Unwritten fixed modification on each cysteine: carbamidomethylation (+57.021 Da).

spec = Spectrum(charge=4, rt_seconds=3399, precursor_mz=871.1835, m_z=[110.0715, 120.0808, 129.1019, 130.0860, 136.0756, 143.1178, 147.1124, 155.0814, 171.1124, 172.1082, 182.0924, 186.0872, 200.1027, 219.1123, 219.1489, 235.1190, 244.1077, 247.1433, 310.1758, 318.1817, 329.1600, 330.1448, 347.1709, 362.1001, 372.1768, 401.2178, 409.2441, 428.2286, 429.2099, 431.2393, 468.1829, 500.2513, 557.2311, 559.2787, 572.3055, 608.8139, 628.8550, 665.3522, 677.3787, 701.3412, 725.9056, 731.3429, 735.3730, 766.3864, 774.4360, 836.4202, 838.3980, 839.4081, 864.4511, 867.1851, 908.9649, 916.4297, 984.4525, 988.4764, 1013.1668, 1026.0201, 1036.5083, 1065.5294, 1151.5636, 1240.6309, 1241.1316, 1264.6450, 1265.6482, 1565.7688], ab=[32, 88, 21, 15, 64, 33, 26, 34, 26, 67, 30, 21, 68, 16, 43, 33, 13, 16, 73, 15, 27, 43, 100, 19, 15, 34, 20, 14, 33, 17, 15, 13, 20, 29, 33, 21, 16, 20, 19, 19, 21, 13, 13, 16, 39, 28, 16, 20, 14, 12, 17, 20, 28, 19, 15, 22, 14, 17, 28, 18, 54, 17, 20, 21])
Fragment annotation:
347.1709	b3
120.0808	imm. F
310.1758	y2
200.1027	b2
172.1082	a2
136.0756	imm. Y
330.1448	b3-NH3
219.1489	internal-FV-CO
235.1190	internal-PH
572.3055	y4
429.2099	b4-NH3
143.1178	internal-VA-CO
110.0715	imm. H
182.0924	b2-H2O
1151.5636	y9
836.4202	y6
984.4525	b12-H2O
329.1600	b3-H2O
147.1124	y1
171.1124	internal-VA
1565.7688	y13
186.0872	internal-AGG
129.1019	y1-H2O
409.2441	y3
1265.6482	y10+i
665.3522	internal-PPHVPH
1240.6309	y21^2
431.2393	internal-PPHV
1264.6450	y10
247.1433	internal-FV
219.1123	internal-AF
318.1817	internal-AFV
372.1768	internal-PHH
130.0860	y1-NH3
428.2286	b4-H2O
500.2513	b5-NH3
735.3730	y5
Best match: QAFVAGGAGGGEPPHVPHHISDVLSDITYYVYK
Reliability: 0.90
Precursor error: -1.5 ppm | Explained intensity: 68% | Bonds covered: 12 of 32 | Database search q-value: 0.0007

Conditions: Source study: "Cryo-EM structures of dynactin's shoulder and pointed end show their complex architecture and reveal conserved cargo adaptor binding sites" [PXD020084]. Sample organism: Homo sapiens. Sample conditions: run type: fraction series; material: purified dynactin complex from brain; treatment: BS3 crosslinking; dose: 1.5 mM BS3; time: 2 hours crosslinking at 4 °C; extract: peptide size exclusion crosslink enrichment; fraction: SEC fraction 9. The protease used was trypsin. Spectra from Orbitrap Fusion Lumos.